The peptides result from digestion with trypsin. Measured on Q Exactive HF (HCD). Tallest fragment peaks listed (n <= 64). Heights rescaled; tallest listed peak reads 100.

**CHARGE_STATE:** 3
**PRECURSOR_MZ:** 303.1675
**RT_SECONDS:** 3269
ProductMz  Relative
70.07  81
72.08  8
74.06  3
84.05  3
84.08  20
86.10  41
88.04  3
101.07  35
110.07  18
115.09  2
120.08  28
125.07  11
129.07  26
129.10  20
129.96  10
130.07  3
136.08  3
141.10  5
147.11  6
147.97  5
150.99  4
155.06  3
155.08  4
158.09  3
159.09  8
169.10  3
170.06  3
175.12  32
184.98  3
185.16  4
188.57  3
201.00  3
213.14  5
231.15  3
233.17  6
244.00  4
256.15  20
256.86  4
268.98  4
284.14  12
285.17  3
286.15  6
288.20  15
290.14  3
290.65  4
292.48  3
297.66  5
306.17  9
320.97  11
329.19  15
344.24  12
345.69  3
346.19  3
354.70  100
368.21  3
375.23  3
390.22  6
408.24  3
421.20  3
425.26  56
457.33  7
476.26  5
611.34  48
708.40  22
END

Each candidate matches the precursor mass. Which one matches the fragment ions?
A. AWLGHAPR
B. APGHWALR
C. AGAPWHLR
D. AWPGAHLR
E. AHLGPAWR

AGAPWHLR, listed as C. Looking at matched b and y ions, we get 1 for A, 3 for B, 10 for C, 4 for D and 2 for E.

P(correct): 99%
Fragment matches:
354.70: y5^2
70.07: Imm-P
425.26: y3
611.34: y4
86.10: Imm-L/I
101.07: a2
175.12: y1
129.07: b2
708.40: y5
256.15: int PW-28
110.07: Imm-H
288.20: y2
284.14: int PW
306.17: y4^2
159.09: Imm-W
390.22: y6^2
141.10: int AP-28
213.14: y3^2
297.66: y4-17^2
421.20: int PWH
169.10: int AP
346.19: y5-17^2
158.09: y1-17
408.24: y3-17